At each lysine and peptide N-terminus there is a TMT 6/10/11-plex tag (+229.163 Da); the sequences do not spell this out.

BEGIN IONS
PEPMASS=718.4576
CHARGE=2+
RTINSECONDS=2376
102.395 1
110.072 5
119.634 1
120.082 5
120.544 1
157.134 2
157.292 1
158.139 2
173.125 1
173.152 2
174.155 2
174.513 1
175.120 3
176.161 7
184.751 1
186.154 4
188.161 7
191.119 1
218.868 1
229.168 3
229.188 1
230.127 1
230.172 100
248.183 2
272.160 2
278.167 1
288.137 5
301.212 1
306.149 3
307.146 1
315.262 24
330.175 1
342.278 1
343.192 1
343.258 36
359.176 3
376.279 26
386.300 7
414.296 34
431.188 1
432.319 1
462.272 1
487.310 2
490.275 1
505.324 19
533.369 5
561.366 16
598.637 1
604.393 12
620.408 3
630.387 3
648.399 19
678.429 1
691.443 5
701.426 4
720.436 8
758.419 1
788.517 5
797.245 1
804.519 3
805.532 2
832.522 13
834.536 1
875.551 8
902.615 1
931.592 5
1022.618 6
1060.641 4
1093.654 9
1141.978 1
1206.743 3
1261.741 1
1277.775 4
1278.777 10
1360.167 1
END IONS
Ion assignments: 376.279 y1 +K; 505.324 y2 +E; 604.393 y3 +V; 788.517 y5 +AL; 875.551 y6 +S; 1022.618 y7 +F; 1093.654 y8 +A; 343.258 b1 +L; 414.296 b2 +A; 561.366 b3 +F; 648.399 b4 +S; 832.522 b6 +AL; 931.592 b7 +V; 1060.641 b8 +E; 487.310 y2-H2O; 630.387 b4-H2O; 701.426 b5-H2O; 315.262 a1; 386.300 a2; 533.369 a3; 288.137 internal AFS-H2O; 306.149 internal AFS; 120.082 immonium F; 230.172 tag ion
Candidate peptides:
  LAFSALVEK (confidence 0.99)
Mods: only the fixed ones | Molecular formula: C62[13C]8H116N12[15N]2O17 | Monoisotopic mass: 1434.8852 Da | Cleavages seen: 7 of 8 | Precursor neutral mass: 1434.901 Da

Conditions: A single TMT-labelled proteomics run of an Erwinia sample, apparently testing acquisition settings (Top10 HCD, isolation width 2, stepped collision energy 45, 60 min gradient). TMT-labelled peptides; LC-MS/MS with Top10 HCD, isolation window 2, stepped collision energy 45, 60 min gradient. The proteins had been digested by trypsin. The technique used to fragment the peptides was HCD.